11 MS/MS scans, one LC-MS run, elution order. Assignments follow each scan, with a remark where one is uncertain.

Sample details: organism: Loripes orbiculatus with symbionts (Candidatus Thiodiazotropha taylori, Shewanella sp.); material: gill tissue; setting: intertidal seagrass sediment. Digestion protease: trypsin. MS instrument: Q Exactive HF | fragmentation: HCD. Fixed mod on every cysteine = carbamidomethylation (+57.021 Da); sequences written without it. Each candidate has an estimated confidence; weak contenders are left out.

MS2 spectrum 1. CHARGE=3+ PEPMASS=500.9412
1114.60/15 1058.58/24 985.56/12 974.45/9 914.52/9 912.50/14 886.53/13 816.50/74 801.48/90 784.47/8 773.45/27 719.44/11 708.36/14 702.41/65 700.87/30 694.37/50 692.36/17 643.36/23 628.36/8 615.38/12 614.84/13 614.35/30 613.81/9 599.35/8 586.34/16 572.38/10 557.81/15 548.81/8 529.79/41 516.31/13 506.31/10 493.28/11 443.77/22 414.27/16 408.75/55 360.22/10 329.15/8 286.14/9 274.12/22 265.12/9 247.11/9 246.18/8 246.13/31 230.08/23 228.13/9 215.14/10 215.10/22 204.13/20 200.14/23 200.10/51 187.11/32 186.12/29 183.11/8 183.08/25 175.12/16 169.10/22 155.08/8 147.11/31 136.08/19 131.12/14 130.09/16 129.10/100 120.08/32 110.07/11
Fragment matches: [(129.10, "y1-H2O"), (529.79, "y10++"), (187.11, "a2"), (147.11, "y1"), (700.87, "y13++"), (773.45, "y7"), (1058.58, "y10"), (643.36, "y12++"), (215.10, "b2"), (443.77, "y8++"), (692.36, "y13-NH3++"), (130.09, "y1-NH3"), (586.34, "y11++"), (886.53, "y8"), (360.22, "y3"), (286.14, "LGD internal"), (246.18, "y2"), (329.15, "b3")]
Matches:
1. VDNLGDLGEKVNVK isolated at M+1 [firm]
Bond coverage: 9 of 13
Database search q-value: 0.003
From protein: Large ribosomal subunit protein bL9 (rplI, A0A9E4TTH9)
Position in protein: 9-22
Stretches of unproven order: G5-D6, G8-V11

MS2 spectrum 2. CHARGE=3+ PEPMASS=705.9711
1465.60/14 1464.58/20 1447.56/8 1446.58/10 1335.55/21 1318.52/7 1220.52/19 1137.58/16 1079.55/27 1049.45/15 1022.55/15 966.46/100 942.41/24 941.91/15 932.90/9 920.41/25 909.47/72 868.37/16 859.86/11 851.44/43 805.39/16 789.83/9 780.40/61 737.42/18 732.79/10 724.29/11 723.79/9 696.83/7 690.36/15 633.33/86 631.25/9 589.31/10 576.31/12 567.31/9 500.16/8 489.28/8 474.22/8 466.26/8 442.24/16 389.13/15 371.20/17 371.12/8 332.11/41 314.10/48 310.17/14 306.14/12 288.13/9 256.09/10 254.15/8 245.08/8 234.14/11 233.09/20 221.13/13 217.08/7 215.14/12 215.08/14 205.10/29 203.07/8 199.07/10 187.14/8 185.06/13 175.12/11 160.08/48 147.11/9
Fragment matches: [(314.10, "DDT-H2O internal"), (332.11, "DDT internal"), (205.10, "a2"), (920.41, "y8"), (1335.55, "y12"), (1464.58, "y13"), (233.09, "b2"), (1220.52, "y11"), (371.20, "y3"), (805.39, "y7"), (442.24, "y4"), (868.37, "y16++"), (941.91, "y17++"), (690.36, "y6"), (1049.45, "y9"), (215.08, "b2-H2O"), (306.14, "TFG internal"), (234.14, "y2"), (859.86, "y16-NH3++"), (724.29, "y13-NH3++"), (589.31, "y5"), (732.79, "y13++"), (1446.58, "y13-H2O"), (932.90, "y17-H2O++"), (723.79, "y13-H2O++"), (147.11, "y1"), (288.13, "TFG-H2O internal"), (1447.56, "y13-NH3"), (1318.52, "y12-NH3")]
Matches:
1. MTFGTIEDGNEDDTFAHSK isolated at M+1 [firm]
Bond coverage: 14 of 18
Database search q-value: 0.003
From protein: Molybdopterin-dependent oxidoreductase (JAZ07_09075, A0A9E4P588)
Position in protein: 225-243
Stretches of unproven order: M1-T2, G4-I6, G9-N10

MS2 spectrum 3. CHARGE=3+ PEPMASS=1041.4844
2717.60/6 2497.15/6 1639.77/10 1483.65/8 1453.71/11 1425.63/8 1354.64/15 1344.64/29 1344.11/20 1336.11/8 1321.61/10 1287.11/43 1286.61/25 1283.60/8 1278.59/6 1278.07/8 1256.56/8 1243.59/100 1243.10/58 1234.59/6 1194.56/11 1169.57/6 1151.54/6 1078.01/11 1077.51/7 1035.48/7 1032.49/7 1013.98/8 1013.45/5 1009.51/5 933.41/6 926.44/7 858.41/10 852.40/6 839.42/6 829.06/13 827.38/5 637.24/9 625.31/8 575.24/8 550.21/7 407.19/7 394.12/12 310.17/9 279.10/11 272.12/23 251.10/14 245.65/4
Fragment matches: [(1243.59, "y22++ 13C"), (1243.10, "y22++"), (1287.11, "y23++ 13C"), (1286.61, "y23++"), (272.12, "b3"), (1344.11, "y24++"), (1354.64, "y12"), (251.10, "DY-CO internal"), (394.12, "DYD internal"), (279.10, "DY internal"), (1453.71, "y13"), (1194.56, "y21++"), (1639.77, "y14"), (637.24, "b6"), (310.17, "y2"), (1425.63, "y25++"), (1278.07, "y23-NH3++"), (1283.60, "y11"), (575.24, "PSFQD internal"), (625.31, "y5"), (550.21, "b5"), (1035.48, "parent-NH3+++"), (1077.51, "y19++"), (926.44, "y8"), (1234.59, "y22-NH3++"), (1151.54, "y10-H2O"), (1169.57, "y10"), (827.38, "y7")]
Matches:
1. GVDYDSPSFQDSALWVANKDVSDDTVYK isolated at M+1 [firm]
Bond coverage: 15 of 27
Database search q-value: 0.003
From protein: TAXI family TRAP transporter solute-binding subunit (JAZ07_09005, A0A9E4KCM9)
Position in protein: 225-252
Stretches of unproven order: G1-D3, S8-F9, Q10-L14, K19-D20, S22-D23, D24-V26, Y27-K28

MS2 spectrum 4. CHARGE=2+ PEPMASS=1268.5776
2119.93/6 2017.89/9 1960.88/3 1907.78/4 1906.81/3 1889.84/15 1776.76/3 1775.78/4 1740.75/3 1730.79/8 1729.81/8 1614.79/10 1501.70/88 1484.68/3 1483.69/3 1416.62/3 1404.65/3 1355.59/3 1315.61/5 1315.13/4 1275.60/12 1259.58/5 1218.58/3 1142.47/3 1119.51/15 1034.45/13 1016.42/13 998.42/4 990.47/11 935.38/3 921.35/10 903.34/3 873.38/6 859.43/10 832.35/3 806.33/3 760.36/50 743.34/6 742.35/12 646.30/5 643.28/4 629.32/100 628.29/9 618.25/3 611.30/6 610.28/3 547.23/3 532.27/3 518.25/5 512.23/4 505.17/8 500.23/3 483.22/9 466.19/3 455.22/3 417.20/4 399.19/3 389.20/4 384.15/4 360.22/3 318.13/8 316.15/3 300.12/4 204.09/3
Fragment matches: [(629.32, "y6"), (1501.70, "y14"), (760.36, "y7"), (1889.84, "y17"), (1119.51, "y10"), (1034.45, "b10"), (1016.42, "b10-H2O"), (1275.60, "y12"), (742.35, "y7-H2O"), (990.47, "y9"), (921.35, "b9"), (1614.79, "y15"), (859.43, "y8"), (2017.89, "y19"), (628.29, "b7-H2O"), (483.22, "PGDNV internal"), (318.13, "b3"), (1729.81, "y16"), (743.34, "y7-NH3"), (518.25, "b5"), (646.30, "b7"), (512.23, "PEGVE internal"), (1775.78, "b17"), (300.12, "b3-H2O"), (643.28, "PEGVEM internal"), (417.20, "b4"), (384.15, "PGDN internal"), (389.20, "a4"), (903.34, "b9-H2O"), (532.27, "y5"), (360.22, "y3"), (1404.65, "y13"), (806.33, "b8"), (1484.68, "y14-NH3"), (1483.69, "y14-H2O"), (399.19, "b4-H2O"), (1960.88, "y18"), (1416.62, "b14"), (500.23, "b5-H2O"), (316.15, "TDV internal"), (1218.58, "y11"), (1906.81, "b18")]
Matches:
1. TTDVTGACDLPEGVEMVMPGDNVK isolated at M+1 [firm]
Bond coverage: 18 of 23
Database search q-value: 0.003
From protein: Elongation factor Tu (tuf, A0A9E4JWK0)
Position in protein: 337-360
Stretches of unproven order: T1-D3, G20-D21, N22-K24

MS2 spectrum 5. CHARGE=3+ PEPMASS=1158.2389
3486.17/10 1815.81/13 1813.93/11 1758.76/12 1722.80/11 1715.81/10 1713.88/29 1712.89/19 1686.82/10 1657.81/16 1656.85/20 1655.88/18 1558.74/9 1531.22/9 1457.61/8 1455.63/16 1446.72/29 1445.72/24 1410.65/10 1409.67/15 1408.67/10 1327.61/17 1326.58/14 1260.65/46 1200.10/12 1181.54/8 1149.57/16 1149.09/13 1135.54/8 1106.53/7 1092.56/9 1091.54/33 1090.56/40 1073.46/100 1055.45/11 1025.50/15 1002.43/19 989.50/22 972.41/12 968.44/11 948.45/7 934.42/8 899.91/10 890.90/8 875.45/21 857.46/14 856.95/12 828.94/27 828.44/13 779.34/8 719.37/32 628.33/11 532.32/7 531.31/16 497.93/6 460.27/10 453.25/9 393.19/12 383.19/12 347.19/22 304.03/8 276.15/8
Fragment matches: [(1073.46, "b10"), (1260.65, "y13"), (1090.56, "y11"), (719.37, "y7"), (1446.72, "y15 13C"), (1445.72, "y15"), (989.50, "y10"), (347.19, "y3"), (875.45, "y9"), (1712.89, "y18"), (1002.43, "b9"), (1655.88, "y17"), (531.31, "y5"), (1455.63, "b14"), (1326.58, "b13"), (857.46, "y9-H2O"), (828.44, "y17++"), (1815.81, "b18"), (1758.76, "b17"), (383.19, "PGVE internal"), (856.95, "y18++"), (393.19, "b4"), (1813.93, "y19"), (1055.45, "b10-H2O"), (460.27, "y4"), (1531.22, "y31-NH3++"), (276.15, "y2")]
Matches:
1. TPGHPEYGYAPGVETTTGPLGQGITNGVGMALAEK isolated at M+2 [good]
Bond coverage: 18 of 34
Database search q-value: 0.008
From protein: Transketolase (tkt, A0A9E4N6I2)
Position in protein: 97-131
Stretches of unproven order: T1-H4, P5-Y9, P11-V13, P19-L20, G21-Q22, G23-I24, G27-V28, G29-M30, E34-K35

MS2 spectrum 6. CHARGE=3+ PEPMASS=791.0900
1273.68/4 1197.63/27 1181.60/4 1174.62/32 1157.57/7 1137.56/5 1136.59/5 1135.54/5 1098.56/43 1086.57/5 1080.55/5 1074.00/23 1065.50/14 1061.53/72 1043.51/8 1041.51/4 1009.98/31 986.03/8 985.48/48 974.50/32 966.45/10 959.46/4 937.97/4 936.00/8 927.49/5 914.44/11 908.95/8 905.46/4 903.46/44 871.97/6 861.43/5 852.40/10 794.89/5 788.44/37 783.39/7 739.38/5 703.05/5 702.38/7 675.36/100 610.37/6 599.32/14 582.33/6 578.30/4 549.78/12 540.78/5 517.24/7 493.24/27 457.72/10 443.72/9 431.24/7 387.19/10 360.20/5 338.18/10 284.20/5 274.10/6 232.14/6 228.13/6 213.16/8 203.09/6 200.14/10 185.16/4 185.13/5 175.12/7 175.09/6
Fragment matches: none
Matches: not identified

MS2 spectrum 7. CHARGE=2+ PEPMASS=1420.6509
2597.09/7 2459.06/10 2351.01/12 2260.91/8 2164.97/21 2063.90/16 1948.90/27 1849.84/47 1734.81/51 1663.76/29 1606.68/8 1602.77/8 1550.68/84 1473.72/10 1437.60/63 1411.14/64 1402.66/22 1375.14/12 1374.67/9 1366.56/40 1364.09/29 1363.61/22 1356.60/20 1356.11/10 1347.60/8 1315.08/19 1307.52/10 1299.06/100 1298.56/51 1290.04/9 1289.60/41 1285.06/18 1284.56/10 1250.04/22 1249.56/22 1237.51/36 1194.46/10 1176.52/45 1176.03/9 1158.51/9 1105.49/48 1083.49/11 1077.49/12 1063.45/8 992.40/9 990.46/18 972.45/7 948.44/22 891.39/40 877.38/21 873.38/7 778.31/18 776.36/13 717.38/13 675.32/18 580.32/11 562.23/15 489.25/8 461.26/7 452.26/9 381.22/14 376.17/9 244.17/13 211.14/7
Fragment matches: [(1299.06, "b23++ 13C"), (1550.68, "y13"), (1411.14, "parent-H2O++"), (1437.60, "y12"), (1298.56, "b23++"), (1734.81, "y15"), (1105.49, "b10"), (1849.84, "y16"), (1176.52, "b11"), (1289.60, "b12"), (891.39, "b8"), (1366.56, "y11"), (1237.51, "y10"), (1663.76, "y14"), (1948.90, "y17"), (1363.61, "y24++"), (948.44, "y8"), (1249.56, "y22++"), (2164.97, "y19"), (1315.08, "y23++"), (675.32, "b6"), (990.46, "b9"), (2063.90, "y18"), (562.23, "PMFGE internal"), (381.22, "y3"), (776.36, "b7"), (717.38, "y6"), (244.17, "y2"), (2351.01, "y21"), (1077.49, "y9"), (580.32, "y5"), (2459.06, "b22"), (1473.72, "b14"), (376.17, "PMF internal"), (1158.51, "b11-H2O"), (1290.04, "b23-NH3++"), (452.26, "y4"), (1176.03, "y21++"), (1602.77, "b15"), (489.25, "b4"), (873.38, "b8-H2O"), (461.26, "a4"), (211.14, "b2"), (972.45, "b9-H2O")]
Matches:
1. LPMFGETDVDAILAECEACHQAHPK isolated at M+1 [firm]
Bond coverage: 21 of 24
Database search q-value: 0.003
From protein: Ribulose bisphosphate carboxylase small subunit (cbbS, A0A9E4N538)
Position in protein: 67-91
Stretches of unproven order: G5-E6, A18-C19, P24-K25

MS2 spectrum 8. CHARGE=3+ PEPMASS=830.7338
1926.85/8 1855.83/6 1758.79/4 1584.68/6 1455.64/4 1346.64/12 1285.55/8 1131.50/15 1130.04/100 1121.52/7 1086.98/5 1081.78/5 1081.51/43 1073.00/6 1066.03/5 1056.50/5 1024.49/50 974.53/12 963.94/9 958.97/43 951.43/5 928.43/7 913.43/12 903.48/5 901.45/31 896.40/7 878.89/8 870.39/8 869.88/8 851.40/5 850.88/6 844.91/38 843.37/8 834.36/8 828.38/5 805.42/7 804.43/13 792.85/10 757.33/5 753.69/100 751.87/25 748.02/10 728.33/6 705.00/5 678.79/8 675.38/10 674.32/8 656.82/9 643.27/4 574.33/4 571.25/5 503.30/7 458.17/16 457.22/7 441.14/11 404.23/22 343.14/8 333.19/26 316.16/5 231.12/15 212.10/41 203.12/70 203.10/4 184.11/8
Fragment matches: [(1130.04, "y19++"), (753.69, "y19+++"), (203.12, "a2"), (1024.49, "y17++"), (958.97, "y16++"), (1081.51, "y18++"), (212.10, "PN internal"), (844.91, "y14++"), (901.45, "y15++"), (333.19, "y2"), (751.87, "y13++"), (404.23, "y3"), (458.17, "PNMD internal"), (231.12, "b2"), (804.43, "y7"), (974.53, "y9"), (1346.64, "y12"), (675.38, "y6"), (843.37, "b14++"), (343.14, "PNM internal"), (834.36, "b14-H2O++"), (184.11, "PN-CO internal"), (1121.52, "y19-NH3++"), (503.30, "y4"), (1073.00, "y18-NH3++"), (757.33, "PNMDLW internal"), (316.16, "y2-NH3"), (571.25, "PNMDL internal"), (903.48, "y8"), (574.33, "y5")]
Matches:
1. MVPNMDLWRPCDAVETAVAWK isolated at M+1 [firm]
Bond coverage: 16 of 20
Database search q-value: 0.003
From protein: Transketolase (tkt, A0A9E4N6I2)
Position in protein: 485-505
Stretches of unproven order: M1-V2, P10-D12, W20-K21

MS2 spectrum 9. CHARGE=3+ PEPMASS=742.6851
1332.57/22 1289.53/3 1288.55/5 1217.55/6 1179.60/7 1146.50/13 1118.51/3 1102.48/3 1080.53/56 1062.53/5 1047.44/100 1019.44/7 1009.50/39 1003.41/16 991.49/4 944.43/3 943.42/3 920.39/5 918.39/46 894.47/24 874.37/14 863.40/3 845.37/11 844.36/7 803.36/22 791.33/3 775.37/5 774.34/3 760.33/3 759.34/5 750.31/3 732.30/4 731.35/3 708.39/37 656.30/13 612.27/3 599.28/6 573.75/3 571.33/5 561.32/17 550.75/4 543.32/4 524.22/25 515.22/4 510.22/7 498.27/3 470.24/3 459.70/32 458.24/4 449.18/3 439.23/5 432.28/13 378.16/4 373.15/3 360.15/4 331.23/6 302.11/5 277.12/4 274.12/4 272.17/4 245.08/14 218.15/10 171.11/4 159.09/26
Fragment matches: [(1047.44, "b9"), (1080.53, "y9"), (918.39, "b8"), (1009.50, "y8"), (708.39, "y6"), (459.70, "b8++"), (159.09, "imm(W)"), (524.22, "b9++"), (894.47, "y7"), (1332.57, "b12"), (803.36, "b7"), (561.32, "y5"), (245.08, "DE internal"), (432.28, "y4"), (1146.50, "b10"), (656.30, "b6"), (218.15, "y2"), (1179.60, "y10"), (1019.44, "a9"), (599.28, "b5"), (331.23, "y3"), (1217.55, "b11"), (302.11, "DW internal"), (439.23, "y7-NH3++"), (775.37, "a7"), (1062.53, "y9-H2O"), (515.22, "b9-H2O++"), (378.16, "FET internal"), (360.15, "FET-H2O internal"), (277.12, "FE internal"), (171.11, "a2"), (274.12, "DW-CO internal"), (991.49, "y8-H2O"), (543.32, "y5-H2O"), (373.15, "ADW internal"), (573.75, "b10++"), (470.24, "b4"), (1118.51, "a10"), (449.18, "DWF internal")]
Matches:
1. (+26)-TARDEGFDEVADWFETLAK [fair]

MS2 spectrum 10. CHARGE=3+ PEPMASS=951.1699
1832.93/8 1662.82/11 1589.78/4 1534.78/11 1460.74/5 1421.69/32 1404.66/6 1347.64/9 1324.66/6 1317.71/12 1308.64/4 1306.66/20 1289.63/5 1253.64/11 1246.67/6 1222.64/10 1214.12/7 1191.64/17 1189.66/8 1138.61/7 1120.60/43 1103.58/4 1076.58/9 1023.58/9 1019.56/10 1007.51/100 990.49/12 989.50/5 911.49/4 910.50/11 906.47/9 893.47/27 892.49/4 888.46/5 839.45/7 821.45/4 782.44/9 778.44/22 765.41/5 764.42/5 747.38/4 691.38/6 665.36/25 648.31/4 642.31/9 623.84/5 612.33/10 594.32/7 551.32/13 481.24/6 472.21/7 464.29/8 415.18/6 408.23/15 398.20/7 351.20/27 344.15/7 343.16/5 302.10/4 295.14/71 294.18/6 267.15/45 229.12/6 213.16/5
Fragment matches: [(295.14, "b2"), (267.15, "a2"), (351.20, "y3"), (408.23, "b3"), (1019.56, "b9"), (612.33, "PSVNTL internal"), (1076.58, "b10"), (906.47, "b8"), (464.29, "y4"), (398.20, "PSVN internal"), (344.15, "LDD internal"), (415.18, "ALDD internal"), (691.38, "b6"), (294.18, "y2"), (343.16, "IND internal"), (888.46, "b8-H2O"), (302.10, "DDA internal")]
Matches:
1. FFIPSVNTLGQGALDDAINDINALGFK isolated at M+1 [fair]

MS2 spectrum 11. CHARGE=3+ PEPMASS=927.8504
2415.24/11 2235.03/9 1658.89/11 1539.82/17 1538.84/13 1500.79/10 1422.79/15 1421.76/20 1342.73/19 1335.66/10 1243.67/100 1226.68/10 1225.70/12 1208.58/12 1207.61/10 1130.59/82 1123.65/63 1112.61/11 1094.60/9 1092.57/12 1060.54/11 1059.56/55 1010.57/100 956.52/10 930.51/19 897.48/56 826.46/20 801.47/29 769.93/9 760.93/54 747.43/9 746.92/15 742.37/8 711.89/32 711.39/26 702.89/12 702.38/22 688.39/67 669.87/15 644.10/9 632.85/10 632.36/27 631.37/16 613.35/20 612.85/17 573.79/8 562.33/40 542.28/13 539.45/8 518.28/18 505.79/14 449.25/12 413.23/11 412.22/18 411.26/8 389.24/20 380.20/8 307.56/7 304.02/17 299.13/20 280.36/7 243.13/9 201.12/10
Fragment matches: [(1010.57, "b9"), (1243.67, "y11"), (1130.59, "y10"), (688.39, "y6"), (1123.65, "b10"), (897.48, "b8"), (1059.56, "y9"), (760.93, "b15-H2O++"), (562.33, "b10++"), (711.89, "b14-NH3++"), (801.47, "y7"), (632.36, "b12-H2O++"), (711.39, "b14-H2O++"), (389.24, "y3"), (613.35, "y5-H2O"), (826.46, "b7"), (1421.76, "b14-H2O"), (930.51, "y8"), (1342.73, "y12"), (518.28, "y4"), (1539.82, "y15-H2O"), (612.85, "b11++"), (631.37, "y5"), (669.87, "b13++"), (505.79, "b9++"), (1538.84, "b15"), (449.25, "b8++"), (1658.89, "y16"), (632.85, "b12-NH3++"), (1500.79, "y14"), (201.12, "TV internal"), (243.13, "EI internal"), (769.93, "b15++")]
Matches:
1. (+26)-KAMLQDIAILTGGTVIAEEIGLELEK [tentative]